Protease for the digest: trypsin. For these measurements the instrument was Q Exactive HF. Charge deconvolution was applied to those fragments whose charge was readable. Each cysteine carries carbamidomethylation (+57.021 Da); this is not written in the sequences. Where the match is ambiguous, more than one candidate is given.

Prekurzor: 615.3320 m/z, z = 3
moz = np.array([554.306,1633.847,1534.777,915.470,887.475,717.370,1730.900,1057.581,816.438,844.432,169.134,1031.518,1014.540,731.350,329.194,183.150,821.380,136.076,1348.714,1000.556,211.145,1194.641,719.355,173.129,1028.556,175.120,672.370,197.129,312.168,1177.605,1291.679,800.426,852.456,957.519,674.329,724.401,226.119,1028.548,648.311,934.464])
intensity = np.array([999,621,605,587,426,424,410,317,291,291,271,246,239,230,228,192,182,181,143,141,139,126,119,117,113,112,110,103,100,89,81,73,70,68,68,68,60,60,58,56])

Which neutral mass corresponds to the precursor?
From (m/z − 1.00728) × 3 we get 1842.974 Da.

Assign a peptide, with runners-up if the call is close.
IPVGEGPHGLAVYPQPGR
P(correct): 0.99
Next best: none close

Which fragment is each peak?
immonium Y at 136.076, internal PV-CO at 169.134, y1+ at 175.120, a2+ at 183.150, internal PV at 197.129, b2+ at 211.145, internal PQ at 226.119, y3-NH3+ at 312.168, y3+ at 329.194, y5+ at 554.306, y6+ at 717.370, y7+ at 816.438, b9+ at 844.432, y8+ at 887.475, b10+ at 957.519, y9+ at 1000.556, b11+ at 1028.556, y10+ at 1057.581, y11-NH3+ at 1177.605, y11+ at 1194.641, y13+ at 1348.714, y15+ at 1534.777, y16+ at 1633.847, y17+ at 1730.900

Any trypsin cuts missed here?
The peptide contains none.

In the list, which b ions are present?
b2, b9, b10 and b11.

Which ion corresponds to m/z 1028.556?
The identity of the m/z 1028.556 peak is b11+: the first 11 residues (IPVGEGPHGLA), charge 1+.

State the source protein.
Lactonase, 7-bladed beta-propeller (SRIMR7_34160, A0ABY3ZA52), residues 374 to 391.